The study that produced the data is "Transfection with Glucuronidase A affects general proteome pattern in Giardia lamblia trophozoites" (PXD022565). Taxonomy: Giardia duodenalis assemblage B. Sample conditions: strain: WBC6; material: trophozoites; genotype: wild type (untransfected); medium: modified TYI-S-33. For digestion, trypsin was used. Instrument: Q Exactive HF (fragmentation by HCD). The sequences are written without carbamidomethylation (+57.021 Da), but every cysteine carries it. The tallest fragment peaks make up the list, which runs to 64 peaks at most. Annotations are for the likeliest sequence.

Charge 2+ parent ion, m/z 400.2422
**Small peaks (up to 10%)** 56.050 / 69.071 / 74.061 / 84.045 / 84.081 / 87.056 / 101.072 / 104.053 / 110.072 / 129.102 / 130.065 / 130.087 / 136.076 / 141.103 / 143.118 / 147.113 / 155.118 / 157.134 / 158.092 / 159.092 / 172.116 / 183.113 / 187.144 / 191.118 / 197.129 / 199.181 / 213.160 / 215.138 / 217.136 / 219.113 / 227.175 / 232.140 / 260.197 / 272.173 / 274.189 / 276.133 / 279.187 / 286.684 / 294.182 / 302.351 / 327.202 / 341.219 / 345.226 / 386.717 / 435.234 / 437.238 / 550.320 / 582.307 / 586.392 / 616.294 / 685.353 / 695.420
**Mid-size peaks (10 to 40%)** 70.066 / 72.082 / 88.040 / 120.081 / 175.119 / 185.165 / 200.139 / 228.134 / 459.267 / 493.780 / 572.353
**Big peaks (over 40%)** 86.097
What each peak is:
m/z 175.119: y(1)
m/z 232.140: y(2)
m/z 345.226: y(3)
m/z 459.267: y(4)
m/z 572.353: y(5)
m/z 286.684: y(5)^2
m/z 228.134: b(2)
m/z 341.219: b(3)
m/z 158.092: y(1)-NH3
m/z 87.056: a(1)
m/z 200.139: a(2)
m/z 199.181: int LL-CO
m/z 227.175: int LL
m/z 86.097: imm L/I
Top hit: NLLNLGR
Confidence: 99%
Elemental formula: C34H62N12O10
Theoretical neutral mass: 798.4712 Da
Backbone bonds with an ion: 5 of 6
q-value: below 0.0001
Protein match: 20S proteasome alpha subunit 2/c3 (QR46_0632, A0A132NZ18)
Residues: 85-91